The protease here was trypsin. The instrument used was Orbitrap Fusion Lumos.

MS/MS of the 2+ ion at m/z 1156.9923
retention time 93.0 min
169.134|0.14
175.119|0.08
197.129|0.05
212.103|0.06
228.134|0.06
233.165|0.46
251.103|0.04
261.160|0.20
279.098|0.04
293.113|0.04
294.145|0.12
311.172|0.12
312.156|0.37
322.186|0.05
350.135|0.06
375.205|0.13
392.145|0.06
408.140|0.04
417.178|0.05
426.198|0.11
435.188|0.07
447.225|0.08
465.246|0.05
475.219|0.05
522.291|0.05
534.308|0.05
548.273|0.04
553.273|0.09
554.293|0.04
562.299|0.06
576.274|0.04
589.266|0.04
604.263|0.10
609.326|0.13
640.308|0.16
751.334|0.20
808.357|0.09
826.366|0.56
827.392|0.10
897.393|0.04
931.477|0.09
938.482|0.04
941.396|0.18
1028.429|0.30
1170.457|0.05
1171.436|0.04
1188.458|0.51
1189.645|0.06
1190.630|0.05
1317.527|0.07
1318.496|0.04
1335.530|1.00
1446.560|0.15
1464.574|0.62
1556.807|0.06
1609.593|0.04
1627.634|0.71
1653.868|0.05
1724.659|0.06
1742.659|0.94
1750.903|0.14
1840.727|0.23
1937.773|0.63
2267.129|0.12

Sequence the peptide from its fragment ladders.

For the precursor at m/z 1156.9923 in charge state 2+, the neutral mass is 2311.970 Da.

Beginning at water plus a proton (19.018), read the y ions from the C-terminus:
y1 175.119: +156.101 = R
y2 322.186: +147.067 = F
y? 553.273: +231.087 = a gap that could be A + C(+57.02)
y? 640.308: +87.035 = S
y? 826.366: +186.058 = E(+57.02)
y? 941.396: +115.030 = D
y? 1028.429: +87.033 = S
y? 1188.458: +160.029 = C(+57.02)
y? 1335.530: +147.072 = F
y? 1464.574: +129.044 = E
y? 1627.634: +163.060 = Y
y? 1742.659: +115.025 = D
Last y ion to MH+: 570.32 = a gap, left open

We read the b series from the N-terminus, starting from a proton (1.007):
b2 261.160: +260.153 = a gap that could be F + L/I
b3 375.205: +114.045 = N

From b 375.205, y 1742.659 and the neutral mass: 196.12 = a gap that could be P + V

The steps fix {260.153}N{196.12}DYEFC[Carbamidomethyl]SDE[Carbamidomethyl]S{231.087}FR, where a mass stands for residues that they leave open.

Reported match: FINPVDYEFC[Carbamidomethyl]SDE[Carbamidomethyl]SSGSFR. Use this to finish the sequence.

Gap 260.153 -> FI (260.152)
Gap 196.12 -> PV (196.121)
Gap 231.087 -> SGS (231.086)
Total: 2311.969 Da calculated, 2311.970 Da from the precursor.

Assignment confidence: very likely
Fragment matches: 169.134 (int(PV-CO)), 175.119 (y1), 197.129 (int(PV)), 212.103 (int(NP)), 228.134 (int(IN)), 233.165 (a2), 251.103 (int(DY-CO)), 261.160 (b2), 279.098 (int(DY)), 293.113 (int(YE)), 311.172 (int(NPV)), 312.156 (int(PVD)), 322.186 (y2), 375.205 (b3), 408.140 (int(DYE)), 426.198 (int(NPVD)), 475.219 (int(PVDY)), 553.273 (y5), 554.293 (b5-NH3), 604.263 (int(PVDYE)), 640.308 (y6), 751.334 (int(PVDYEF)), 808.357 (y7-H2O), 826.366 (y7), 941.396 (y8), 1028.429 (y9), 1170.457 (y10-H2O), 1171.436 (y10-NH3), 1188.458 (y10), 1317.527 (y11-H2O), 1318.496 (y11-NH3), 1335.530 (y11), 1446.560 (y12-H2O), 1464.574 (y12), 1627.634 (y13), 1724.659 (y14-H2O), 1742.659 (y14)